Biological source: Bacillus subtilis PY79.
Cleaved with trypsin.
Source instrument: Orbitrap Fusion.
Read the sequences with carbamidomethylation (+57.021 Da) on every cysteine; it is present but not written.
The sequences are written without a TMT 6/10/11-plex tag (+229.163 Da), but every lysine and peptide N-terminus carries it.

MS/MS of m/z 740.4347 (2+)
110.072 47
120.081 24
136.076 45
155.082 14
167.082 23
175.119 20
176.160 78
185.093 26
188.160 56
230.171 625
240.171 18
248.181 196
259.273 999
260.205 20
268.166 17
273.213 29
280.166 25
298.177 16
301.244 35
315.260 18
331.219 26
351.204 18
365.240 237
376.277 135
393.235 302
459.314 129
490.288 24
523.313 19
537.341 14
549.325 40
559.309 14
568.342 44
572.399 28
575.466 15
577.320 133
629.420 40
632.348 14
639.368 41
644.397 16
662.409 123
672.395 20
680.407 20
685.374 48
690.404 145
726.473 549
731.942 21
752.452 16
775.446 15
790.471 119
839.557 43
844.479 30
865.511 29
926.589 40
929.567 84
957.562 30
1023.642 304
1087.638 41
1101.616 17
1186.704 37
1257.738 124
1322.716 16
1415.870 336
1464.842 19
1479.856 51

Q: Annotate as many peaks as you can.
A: 376.277 (y1 +K) | 523.313 (y2 +M[+15.9949]) | 790.471 (y5 +PGI) | 1087.638 (y8 +PSL) | 393.235 (b1 +Y) | 490.288 (b2 +P) | 577.320 (b3 +S) | 690.404 (b4 +L) | 844.479 (b6 +PG) | 957.562 (b7 +I) | 459.314 (y2-CH4SO) | 572.399 (y3-CH4SO) | 629.420 (y4-CH4SO) | 726.473 (y5-CH4SO) | 839.557 (y6-CH4SO) | 926.589 (y7-CH4SO) | 1023.642 (y8-CH4SO) | 559.309 (b3-H2O) | 672.395 (b4-H2O) | 365.240 (a1) | 549.325 (a3) | 662.409 (a4) | 929.567 (a7) | 268.166 (int. LPG) | 280.166 (int. PSL-H2O) | 298.177 (int. PSL) | 136.076 (imm(Y)) | 230.171 (intact tag)

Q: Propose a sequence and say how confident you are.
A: YPSLPGIM[+15.9949]K, probability 0.99

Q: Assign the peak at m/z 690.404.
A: The peak at m/z 690.404 is b4: the first 4 residues (YPSL), charge 1+.

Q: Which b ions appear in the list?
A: b1, b2, b3, b4, b6 and b7.